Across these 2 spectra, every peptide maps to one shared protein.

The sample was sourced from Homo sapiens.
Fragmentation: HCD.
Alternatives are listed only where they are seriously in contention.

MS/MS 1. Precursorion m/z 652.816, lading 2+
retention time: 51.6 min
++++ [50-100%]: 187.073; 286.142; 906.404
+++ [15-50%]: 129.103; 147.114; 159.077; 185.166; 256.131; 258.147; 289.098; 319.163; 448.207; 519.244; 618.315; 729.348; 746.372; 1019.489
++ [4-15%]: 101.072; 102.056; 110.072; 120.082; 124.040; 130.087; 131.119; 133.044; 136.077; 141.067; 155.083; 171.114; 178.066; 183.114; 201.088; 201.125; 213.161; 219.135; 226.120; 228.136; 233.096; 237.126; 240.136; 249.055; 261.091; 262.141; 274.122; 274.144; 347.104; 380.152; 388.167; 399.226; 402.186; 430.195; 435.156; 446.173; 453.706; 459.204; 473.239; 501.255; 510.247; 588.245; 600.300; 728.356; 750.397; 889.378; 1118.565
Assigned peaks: 101.072 is imm. Q | 102.056 is imm. E | 129.103 is y1-H2O | 130.087 is y1-NH3 | 133.044 is imm. C(cam) | 147.114 is y1 | 159.077 is a2 | 171.114 is VA internal | 185.166 is VI-CO internal | 187.073 is b2 | 201.088 is AE internal | 213.161 is VI internal | 228.136 is QV internal | 258.147 is a3 | 262.141 is y2 | 274.122 is IC[Carbamidomethyl] internal | 286.142 is b3 | 289.098 is C[Carbamidomethyl]Q internal | 319.163 is y3 | 388.167 is C[Carbamidomethyl]QV internal | 399.226 is b4 | 402.186 is IC[Carbamidomethyl]Q internal | 430.195 is y4-H2O | 448.207 is y4 | 453.706 is y8 2+ | 459.204 is C[Carbamidomethyl]QVA internal | 501.255 is VIC[Carbamidomethyl]Q internal | 510.247 is y9 2+ | 519.244 is y5 | 600.300 is y6-H2O | 618.315 is y6 | 728.356 is y7-H2O | 729.348 is y7-NH3 | 746.372 is y7 | 889.378 is y8-NH3 | 906.404 is y8 | 1019.489 is y9 | 1118.565 is y10
Rank 1: GEVIC[Carbamidomethyl]QVAEGDK
Probability: 99%
Runners-up: none

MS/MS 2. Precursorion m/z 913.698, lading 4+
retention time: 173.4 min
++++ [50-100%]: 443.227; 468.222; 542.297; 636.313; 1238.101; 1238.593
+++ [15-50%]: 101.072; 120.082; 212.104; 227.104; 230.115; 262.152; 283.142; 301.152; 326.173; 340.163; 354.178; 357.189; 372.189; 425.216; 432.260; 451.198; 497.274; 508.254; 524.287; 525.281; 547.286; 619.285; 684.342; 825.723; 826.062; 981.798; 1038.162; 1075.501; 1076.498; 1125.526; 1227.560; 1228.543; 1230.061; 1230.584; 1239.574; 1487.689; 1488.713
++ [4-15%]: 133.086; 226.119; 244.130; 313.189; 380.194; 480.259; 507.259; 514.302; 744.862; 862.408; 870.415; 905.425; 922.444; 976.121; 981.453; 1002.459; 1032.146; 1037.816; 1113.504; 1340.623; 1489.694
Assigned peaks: 101.072 is imm. Q | 120.082 is imm. F | 226.119 is b3-H2O | 244.130 is b3 | 262.152 is y2 | 283.142 is APN internal | 301.152 is ATQ internal | 326.173 is PEV internal | 340.163 is PNQ internal | 354.178 is b4-H2O | 372.189 is b4 | 380.194 is PAPN internal | 425.216 is b5-H2O | 432.260 is y4 | 443.227 is b5 | 468.222 is PNQQ internal | 508.254 is PAPNQ internal | 514.302 is a6 | 524.287 is b6-H2O | 542.297 is b6 | 547.286 is y5 | 636.313 is PAPNQQ internal | 684.342 is y6 | 825.723 is y20 3+ | 826.062 is y20 3+ isotope | 870.415 is y7 | 981.453 is y24 3+ | 1075.501 is y17 2+ | 1113.504 is y9 | 1227.560 is y10 | 1238.101 is y20 2+ | 1238.593 is y20 2+ isotope | 1340.623 is y11 | 1487.689 is y12
Rank 1: AATQAVPAPNQQPEVFC[Carbamidomethyl]NQIFINNEWHDAVSR
Probability: 99%
Runners-up: none

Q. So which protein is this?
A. Aldehyde dehydrogenase, mitochondrial (ALDH2, P05091).

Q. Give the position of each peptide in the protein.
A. AATQAVPAPNQQPEVFCNQIFINNEWHDAVSR (20-51), GEVICQVAEGDK (62-73).

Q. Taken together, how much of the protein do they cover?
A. 9%, that is 44 of 517 residues.